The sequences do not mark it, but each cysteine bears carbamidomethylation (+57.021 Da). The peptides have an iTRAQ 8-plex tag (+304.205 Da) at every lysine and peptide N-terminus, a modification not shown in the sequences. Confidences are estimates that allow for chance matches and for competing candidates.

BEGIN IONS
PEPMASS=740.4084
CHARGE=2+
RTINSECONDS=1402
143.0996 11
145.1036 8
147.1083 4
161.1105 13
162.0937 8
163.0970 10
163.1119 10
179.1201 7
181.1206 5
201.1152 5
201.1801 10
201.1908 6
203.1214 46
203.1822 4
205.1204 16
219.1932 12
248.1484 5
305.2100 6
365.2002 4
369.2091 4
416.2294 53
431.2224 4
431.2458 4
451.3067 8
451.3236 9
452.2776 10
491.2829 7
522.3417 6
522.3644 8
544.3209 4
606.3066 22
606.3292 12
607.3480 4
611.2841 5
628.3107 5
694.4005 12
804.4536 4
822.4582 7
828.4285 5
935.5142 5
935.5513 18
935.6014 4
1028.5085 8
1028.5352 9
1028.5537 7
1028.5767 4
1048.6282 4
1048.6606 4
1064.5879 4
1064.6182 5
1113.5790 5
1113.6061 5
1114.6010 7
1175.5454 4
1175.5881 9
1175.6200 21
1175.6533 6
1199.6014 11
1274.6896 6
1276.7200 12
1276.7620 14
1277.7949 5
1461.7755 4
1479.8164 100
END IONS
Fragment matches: 416.23: y4; 628.31: y6 +PD; 828.43: y8 +SL; 1028.54: y10 +TV; 452.28: b1 +F; 1064.59: b7; 611.28: y6-NH3; 1479.82: precursor
Proposed peptide: FTVSLPDGPSR, fairly confident, 90%
Elemental formula: C59[13C]7H106N17[15N]O20; Precursor mass error: -0.9 ppm; Explained intensity: 29%; Bond coverage: 4 of 10; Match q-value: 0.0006; Protein: Homogentisate 1,2-dioxygenase (Ahy_A03g014671, A0A445DYC4); Precursor neutral mass: 1478.802 Da

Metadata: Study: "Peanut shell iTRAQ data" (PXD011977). This one is from Arachis hypogaea. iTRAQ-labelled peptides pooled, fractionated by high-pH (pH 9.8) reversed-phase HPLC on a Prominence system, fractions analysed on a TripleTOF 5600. Experimental condition: run type: fraction series; material: shell; extract: high-pH reversed-phase peptide fraction; itraq channels: mixed treatment conditions. Cleaved with trypsin. Mass spectrometer: TripleTOF 5600.